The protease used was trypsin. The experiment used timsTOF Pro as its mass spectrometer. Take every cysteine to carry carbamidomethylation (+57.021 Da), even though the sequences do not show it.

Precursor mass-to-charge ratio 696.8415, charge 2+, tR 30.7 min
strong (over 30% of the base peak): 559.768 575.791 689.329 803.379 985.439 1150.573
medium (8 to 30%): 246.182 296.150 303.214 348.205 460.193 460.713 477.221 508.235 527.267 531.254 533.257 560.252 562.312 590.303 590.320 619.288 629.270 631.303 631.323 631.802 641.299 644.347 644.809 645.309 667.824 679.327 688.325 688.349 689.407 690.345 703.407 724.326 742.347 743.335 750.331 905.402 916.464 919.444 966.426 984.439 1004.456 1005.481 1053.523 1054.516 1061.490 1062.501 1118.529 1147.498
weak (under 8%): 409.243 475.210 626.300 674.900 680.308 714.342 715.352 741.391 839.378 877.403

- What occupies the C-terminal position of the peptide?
  Lysine (K)

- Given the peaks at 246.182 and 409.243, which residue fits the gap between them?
  The separation is 163.061, consistent with tyrosine (Y) at residue mass 163.063.

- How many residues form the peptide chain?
  The peptide is 11 residues long.

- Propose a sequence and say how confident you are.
  - NQPHICSFYVK | firm

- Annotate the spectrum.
  y9++ = 575.791, y9+ = 1150.573, y6+ = 803.379, y7+ = 916.464, y8++ = 527.267, internal PHIC = 508.235, y10-NH3++ M+1 = 631.802, parent-NH3++ = 688.325, b8+ = 984.439, y10-NH3++ = 631.303, y8+ = 1053.523, b8-H2O+ = 966.426, b9+ = 1147.498, internal PHI = 348.205, b4+ = 477.221, y2+ = 246.182, b6+ = 750.331, b5+ = 590.303, a5+ = 562.312, b4-NH3+ = 460.193, y3+ = 409.243

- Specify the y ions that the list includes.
  y2, y3, y6, y7, y8 and y9.

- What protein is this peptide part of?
  Pre-mRNA-splicing factor RBM22 (EDS130_LOCUS20141, A0A814PFF6, Adineta ricciae), residues 160 to 170 (not unique: other genes encoding it, 5).

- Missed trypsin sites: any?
  No, none.